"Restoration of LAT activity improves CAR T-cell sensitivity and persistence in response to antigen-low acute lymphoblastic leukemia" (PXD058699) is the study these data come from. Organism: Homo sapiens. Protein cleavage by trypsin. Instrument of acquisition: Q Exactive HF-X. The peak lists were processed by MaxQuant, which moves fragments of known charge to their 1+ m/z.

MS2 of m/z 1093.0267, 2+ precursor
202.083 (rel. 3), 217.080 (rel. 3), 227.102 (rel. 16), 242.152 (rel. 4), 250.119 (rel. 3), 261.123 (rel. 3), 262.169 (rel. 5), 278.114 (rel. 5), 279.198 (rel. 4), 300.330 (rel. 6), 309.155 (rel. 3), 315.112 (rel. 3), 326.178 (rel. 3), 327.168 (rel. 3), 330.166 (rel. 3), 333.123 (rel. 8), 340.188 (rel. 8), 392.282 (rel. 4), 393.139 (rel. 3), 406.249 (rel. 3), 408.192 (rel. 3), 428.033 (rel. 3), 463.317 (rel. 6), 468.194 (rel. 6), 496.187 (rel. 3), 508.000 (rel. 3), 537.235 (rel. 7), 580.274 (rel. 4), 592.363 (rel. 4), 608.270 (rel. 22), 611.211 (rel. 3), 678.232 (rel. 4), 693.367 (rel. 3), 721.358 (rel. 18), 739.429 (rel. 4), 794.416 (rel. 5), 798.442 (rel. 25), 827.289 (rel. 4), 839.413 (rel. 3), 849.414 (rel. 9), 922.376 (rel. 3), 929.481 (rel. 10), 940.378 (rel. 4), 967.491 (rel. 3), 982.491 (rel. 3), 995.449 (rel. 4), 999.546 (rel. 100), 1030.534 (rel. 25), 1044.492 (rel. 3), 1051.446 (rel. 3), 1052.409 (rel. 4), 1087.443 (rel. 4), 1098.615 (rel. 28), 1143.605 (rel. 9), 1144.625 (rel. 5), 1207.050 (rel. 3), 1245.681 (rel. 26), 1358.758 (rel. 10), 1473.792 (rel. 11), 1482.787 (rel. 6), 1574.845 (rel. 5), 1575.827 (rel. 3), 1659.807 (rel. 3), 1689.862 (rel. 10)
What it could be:
#1 MSNYDTDLFVPYFEAIQK(+4.03) (secure, 99%)
Formula: C101H141[2H]4N21O31S; Calculated mass: 2184.0387 Da; Share of listed intensity explained: 63%; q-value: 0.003; Organism: Homo sapiens; Precursor neutral mass: 2184.039 Da
Annotation: y8 = 999.546, y9 = 1098.615, y10 = 1245.681, internal PYFEA = 608.270, internal PYFEAI = 721.358, y12 = 1473.792, y14 = 1689.862, y11 = 1358.758, b3 = 333.123, internal PYFE = 537.235, y4 = 463.317, a4 = 468.194, y13 = 1574.845, internal NY = 278.114, y2-NH3 = 262.169, y6 = 739.429, internal IQ = 242.152, y5 = 592.363, b9 = 1087.443, b7 = 827.289, b8 = 940.378, y2 = 279.198, y3 = 392.282, internal PYF = 408.192, internal NY-CO = 250.119, b3-H2O = 315.112, internal TDL = 330.166, internal DT = 217.080, b4 = 496.187, internal SN = 202.083, b5 = 611.211, internal NYD = 393.139, internal PY = 261.123